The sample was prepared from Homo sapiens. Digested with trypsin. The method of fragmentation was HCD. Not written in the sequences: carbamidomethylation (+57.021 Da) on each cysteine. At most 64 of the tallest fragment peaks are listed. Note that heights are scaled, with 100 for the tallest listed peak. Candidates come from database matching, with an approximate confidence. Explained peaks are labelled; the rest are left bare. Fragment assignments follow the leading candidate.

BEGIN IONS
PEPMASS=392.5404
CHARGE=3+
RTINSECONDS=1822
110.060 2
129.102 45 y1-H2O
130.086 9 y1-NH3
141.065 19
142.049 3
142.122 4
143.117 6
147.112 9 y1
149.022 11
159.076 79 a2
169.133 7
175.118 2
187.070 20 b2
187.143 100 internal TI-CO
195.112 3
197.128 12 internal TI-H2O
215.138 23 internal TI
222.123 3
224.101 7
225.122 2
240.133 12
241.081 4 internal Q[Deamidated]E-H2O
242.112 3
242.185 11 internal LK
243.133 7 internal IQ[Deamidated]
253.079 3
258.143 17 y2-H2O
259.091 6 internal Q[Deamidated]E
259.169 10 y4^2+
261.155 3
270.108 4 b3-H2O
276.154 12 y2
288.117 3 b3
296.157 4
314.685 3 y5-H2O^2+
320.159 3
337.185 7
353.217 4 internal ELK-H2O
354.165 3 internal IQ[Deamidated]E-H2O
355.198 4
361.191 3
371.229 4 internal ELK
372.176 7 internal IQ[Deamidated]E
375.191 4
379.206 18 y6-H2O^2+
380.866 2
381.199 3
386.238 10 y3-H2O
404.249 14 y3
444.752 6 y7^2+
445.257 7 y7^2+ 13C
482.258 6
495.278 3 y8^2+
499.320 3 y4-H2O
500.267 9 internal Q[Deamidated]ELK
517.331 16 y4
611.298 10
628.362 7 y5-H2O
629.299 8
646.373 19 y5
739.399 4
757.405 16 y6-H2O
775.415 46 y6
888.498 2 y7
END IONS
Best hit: DATIQ[Deamidated]ELKEK, near certain, 99%
Formula: C50H86N12O20
Calculated mass: 1174.6081 Da
Error: -7.4 ppm
Cleavages seen: 8 of 9
Protein's organism: Homo sapiens